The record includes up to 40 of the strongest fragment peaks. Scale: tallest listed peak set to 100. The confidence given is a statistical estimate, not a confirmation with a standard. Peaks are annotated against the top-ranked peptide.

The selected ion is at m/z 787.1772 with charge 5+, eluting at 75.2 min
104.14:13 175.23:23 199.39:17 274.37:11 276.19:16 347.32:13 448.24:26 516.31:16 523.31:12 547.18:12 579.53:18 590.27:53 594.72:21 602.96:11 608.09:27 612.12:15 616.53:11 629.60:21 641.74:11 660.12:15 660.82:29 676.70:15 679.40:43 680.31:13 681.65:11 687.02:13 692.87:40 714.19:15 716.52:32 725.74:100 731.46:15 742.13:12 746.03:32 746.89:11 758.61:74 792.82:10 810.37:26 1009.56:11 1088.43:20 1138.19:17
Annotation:
725.74 b20³⁺
758.61 b21³⁺
679.40 y5
810.37 y6
175.23 y1
516.31 y4
660.12 b18³⁺
680.31 y5+i
104.14 imm(M)
1009.56 y9
274.37 y2
Possible sequences:
  IRDEDKESTFGYVHGVSGPVVTAC(cam)DMAGAAMYELVR as its M+1 isotope (0.40)
  another sequence or form (0.60)

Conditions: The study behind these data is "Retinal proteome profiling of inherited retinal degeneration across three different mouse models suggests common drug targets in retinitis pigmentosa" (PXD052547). The sample analysed here came from Mus musculus. The sample: material: retina; genotype: RhoP23H/WT heterozygous; health: retinitis pigmentosa model (autosomal dominant). The protease here was trypsin. Data were collected with HCD fragmentation on Orbitrap Fusion Lumos. Low-resolution MS/MS; allow 0.5 m/z on fragment masses.